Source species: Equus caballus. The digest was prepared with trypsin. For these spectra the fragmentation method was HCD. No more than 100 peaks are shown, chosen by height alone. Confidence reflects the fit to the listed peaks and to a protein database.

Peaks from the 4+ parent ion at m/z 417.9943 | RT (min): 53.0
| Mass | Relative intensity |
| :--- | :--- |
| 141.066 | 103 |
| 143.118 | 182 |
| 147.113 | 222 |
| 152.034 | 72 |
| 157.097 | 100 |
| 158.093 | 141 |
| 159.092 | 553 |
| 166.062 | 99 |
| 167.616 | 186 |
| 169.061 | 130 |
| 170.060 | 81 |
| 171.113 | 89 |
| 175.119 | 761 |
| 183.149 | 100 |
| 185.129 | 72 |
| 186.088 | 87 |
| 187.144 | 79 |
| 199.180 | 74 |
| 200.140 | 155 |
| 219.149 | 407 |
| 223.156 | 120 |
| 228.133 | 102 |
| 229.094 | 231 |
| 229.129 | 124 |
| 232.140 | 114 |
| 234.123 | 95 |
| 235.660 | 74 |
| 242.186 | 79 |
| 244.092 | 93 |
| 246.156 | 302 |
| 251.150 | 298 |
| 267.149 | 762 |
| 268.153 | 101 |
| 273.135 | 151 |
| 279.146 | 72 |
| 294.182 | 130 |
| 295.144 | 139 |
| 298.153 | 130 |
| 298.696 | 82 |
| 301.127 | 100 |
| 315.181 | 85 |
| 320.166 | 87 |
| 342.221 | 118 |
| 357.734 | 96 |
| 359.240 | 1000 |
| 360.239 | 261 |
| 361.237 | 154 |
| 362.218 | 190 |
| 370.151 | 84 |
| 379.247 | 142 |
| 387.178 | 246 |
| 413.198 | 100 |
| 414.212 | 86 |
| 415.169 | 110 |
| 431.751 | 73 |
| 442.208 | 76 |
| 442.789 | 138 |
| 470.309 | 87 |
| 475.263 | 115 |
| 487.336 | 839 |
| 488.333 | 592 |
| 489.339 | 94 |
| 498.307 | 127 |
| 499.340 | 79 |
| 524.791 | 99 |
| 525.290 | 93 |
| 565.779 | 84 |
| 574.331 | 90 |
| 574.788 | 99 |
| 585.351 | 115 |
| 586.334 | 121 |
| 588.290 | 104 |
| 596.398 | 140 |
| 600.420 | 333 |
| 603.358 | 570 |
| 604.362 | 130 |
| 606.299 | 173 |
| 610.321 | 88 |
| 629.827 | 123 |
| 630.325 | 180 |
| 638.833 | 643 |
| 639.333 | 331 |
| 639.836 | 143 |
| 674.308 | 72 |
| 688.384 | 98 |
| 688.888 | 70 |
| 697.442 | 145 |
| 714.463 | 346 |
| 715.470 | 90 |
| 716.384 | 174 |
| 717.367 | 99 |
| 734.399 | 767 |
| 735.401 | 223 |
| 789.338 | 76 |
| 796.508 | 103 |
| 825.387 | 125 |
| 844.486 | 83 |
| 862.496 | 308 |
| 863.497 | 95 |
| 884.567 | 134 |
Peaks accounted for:
- 175.119: y1+
- 246.156: y2+
- 359.240: y3+
- 487.336: y4+
- 600.420: y5+
- 714.463: y6+
- 357.734: y6++
- 884.567: y8+
- 442.789: y8++
- 242.186: b2+
- 379.247: b3+
- 158.093: y1-NH3+
- 229.129: y2-NH3+
- 470.309: y4-NH3+
- 235.660: y4-NH3++
- 697.442: y6-NH3+
- 498.307: y9-H2O++
- 361.237: b3-H2O+
- 362.218: b3-NH3+
- 320.166: b5-NH3++
- 825.387: b7-NH3+
- 413.198: b7-NH3++
- 414.212: int. LHY
- 715.470: y6+ isotope
Sequence: KLHYNEGLNIKLAR
Match confidence: 99%
Other candidates: -
Theoretical neutral mass: 1667.9471 Da
Error: +0.6 ppm
Matched intensity: 31%
Backbone bonds with an ion: 9 of 13
Neutral mass: 1667.948 Da